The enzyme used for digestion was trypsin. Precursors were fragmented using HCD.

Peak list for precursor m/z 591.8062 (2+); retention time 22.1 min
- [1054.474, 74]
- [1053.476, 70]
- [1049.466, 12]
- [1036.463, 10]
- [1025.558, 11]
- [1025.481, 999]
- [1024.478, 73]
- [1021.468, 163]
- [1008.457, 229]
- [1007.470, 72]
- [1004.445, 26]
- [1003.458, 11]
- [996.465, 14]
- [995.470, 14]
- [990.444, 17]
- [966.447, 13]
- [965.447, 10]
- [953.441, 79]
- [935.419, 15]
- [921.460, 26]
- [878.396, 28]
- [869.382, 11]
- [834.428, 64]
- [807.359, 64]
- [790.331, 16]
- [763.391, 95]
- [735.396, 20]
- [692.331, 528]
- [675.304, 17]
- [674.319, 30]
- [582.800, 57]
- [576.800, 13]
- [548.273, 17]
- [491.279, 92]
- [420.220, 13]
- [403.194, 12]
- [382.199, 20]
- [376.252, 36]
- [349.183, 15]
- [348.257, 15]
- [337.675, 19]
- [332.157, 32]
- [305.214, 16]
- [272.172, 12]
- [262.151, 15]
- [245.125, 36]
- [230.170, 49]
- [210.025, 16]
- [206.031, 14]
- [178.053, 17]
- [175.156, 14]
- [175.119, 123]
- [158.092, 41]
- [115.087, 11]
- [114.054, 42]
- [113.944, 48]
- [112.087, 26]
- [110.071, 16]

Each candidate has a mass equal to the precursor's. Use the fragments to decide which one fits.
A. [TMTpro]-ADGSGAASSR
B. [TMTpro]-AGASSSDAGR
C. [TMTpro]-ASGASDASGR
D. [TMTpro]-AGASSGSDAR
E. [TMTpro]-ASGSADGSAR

Chosen: A ([TMTpro]-ADGSGAASSR).

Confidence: almost certain, 99%
Peak assignments: 692.331 [y8], 175.119 [y1], 763.391 [b6], 491.279 [b2], 807.359 [y9], 834.428 [b7], 582.800 [parent-18^2], 158.092 [y1-17], 376.252 [b1], 245.125 [y2-17], 332.157 [y3-17], 674.319 [y8-18], 921.460 [b8], 112.087 [imm. R-17], 735.396 [a6], 548.273 [y6], 675.304 [y8-17], 305.214 [cleaved tag], 790.331 [y9-17], 262.151 [y2], 348.257 [a1], 349.183 [y3], 420.220 [y4], 403.194 [y4-17]